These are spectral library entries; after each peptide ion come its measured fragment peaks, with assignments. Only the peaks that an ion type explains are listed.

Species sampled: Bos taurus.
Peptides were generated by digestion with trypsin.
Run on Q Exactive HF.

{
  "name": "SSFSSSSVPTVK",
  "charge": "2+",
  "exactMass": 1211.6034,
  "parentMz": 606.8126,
  "MZ": [84.081, 120.081, 129.102, 130.087, 147.077, 147.113, 175.071, 246.181, 304.130, 322.140, 426.267, 444.282, 630.382, 717.409, 804.449, 891.479],
  "RelativeIntensity": [26, 100, 43, 30, 17, 52, 22, 17, 33, 9, 10, 55, 9, 28, 39, 42],
  "annotation": ["imm. K-NH3", "imm. F", "y1-H2O", "y1-NH3", "a2", "y1", "b2", "y2", "b3-H2O", "b3", "y4-H2O", "y4", "y6", "y7", "y8", "y9"]
}
Confidence in the match: high

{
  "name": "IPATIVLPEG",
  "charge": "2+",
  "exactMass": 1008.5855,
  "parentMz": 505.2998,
  "MZ": [70.066, 72.081, 74.061, 76.040, 84.045, 86.097, 102.055, 169.097, 187.071, 199.108, 205.081, 211.144, 213.157, 227.102, 252.134, 270.145, 284.124, 302.134, 314.206, 326.245, 355.231, 365.219, 383.228, 415.217, 427.290, 468.318, 478.303, 482.298, 496.310, 567.387, 577.370, 595.379, 680.467, 690.456, 708.463],
  "RelativeIntensity": [100, 11, 5, 3, 13, 50, 8, 4, 8, 20, 5, 4, 2, 39, 6, 6, 8, 63, 2, 2, 4, 9, 11, 3, 3, 3, 4, 18, 8, 6, 13, 35, 3, 4, 16],
  "annotation": ["imm. P", "imm. V", "imm. T", "y1", "imm. E-H2O", "imm. L/I", "imm. E", "int. PA", "y2-H2O", "int. PE-CO", "y2", "b2", "int. IV", "int. PE", "int. PAT-H2O", "int. PAT", "y3-H2O", "y3", "int. TIV", "int. IVL", "a4", "b4-H2O", "b4", "y4", "int. TIVL", "a5", "b5-H2O", "int. PATIV", "b5", "a6", "b6-H2O", "b6", "a7", "b7-H2O", "b7"]
}
Confidence in the match: high